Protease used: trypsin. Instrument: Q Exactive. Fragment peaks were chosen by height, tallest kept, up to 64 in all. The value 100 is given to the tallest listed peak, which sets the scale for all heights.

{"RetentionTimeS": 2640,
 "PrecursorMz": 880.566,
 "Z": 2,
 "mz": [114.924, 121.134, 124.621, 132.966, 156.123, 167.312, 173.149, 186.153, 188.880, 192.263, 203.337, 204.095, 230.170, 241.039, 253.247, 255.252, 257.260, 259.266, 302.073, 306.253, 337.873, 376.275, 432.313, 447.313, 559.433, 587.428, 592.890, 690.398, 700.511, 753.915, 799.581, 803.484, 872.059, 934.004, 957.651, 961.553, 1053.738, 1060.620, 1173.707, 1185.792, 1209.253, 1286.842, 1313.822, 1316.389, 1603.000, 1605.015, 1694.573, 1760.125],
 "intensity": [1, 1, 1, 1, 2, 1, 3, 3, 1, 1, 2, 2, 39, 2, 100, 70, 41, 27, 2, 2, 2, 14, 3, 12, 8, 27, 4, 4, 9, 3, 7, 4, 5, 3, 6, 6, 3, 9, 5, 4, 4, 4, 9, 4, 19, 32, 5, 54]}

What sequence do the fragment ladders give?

The uncharged mass of the precursor at m/z 880.566 (2+) is 1759.117 Da.

y ions, from the C-terminus, starting at water plus a proton (19.018):
y1 376.275: +357.257 = K(+229.16)
y2 447.313: +71.038 = A
y4 690.398: +243.085 = possibly D + Q, or E + N, or G + W
y5 803.484: +113.086 = L/I
y7 961.553: +158.069 = possibly A + S, or G + T
y8 1060.620: +99.067 = V
y9 1173.707: +113.087 = L/I
Gap from the last y ion to MH+: 586.42 = K(+229.16) with the terminal +229.16

The b series goes from the N-terminus, and its starting value is a proton (1.007):
b1 587.428: +586.421 = K(+229.16) with the terminal +229.16
b2 700.511: +113.083 = L/I
b3 799.581: +99.070 = V
b5 957.651: +158.070 = possibly A + S, or G + T
b? 1313.822: +356.171 = a gap (residues unknown)
Delta mass, final b ion to full peptide (MH+ minus water): 428.29 = possibly A + K(+229.16)

These steps get as far as [TMT6plex]-K[TMT6plex]LV<158.070>L<243.085>AK[TMT6plex], leaving the gaps open. Read L as L or I.

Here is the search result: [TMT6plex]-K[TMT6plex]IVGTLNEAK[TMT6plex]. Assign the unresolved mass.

Gap 158.070 -> GT (158.069)
Gap 243.085 -> NE (243.086)
Total: 1759.118 Da calculated, 1759.117 Da from the precursor.

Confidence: near certain
What each peak is: 230.170 cleaved tag, 376.275 y1, 447.313 y2, 559.433 a1, 587.428 b1, 592.890 b7++, 690.398 y4, 700.511 b2, 799.581 b3, 803.484 y5, 872.059 p-NH3++, 957.651 b5, 961.553 y7, 1060.620 y8, 1173.707 y9, 1313.822 b8, 1760.125 p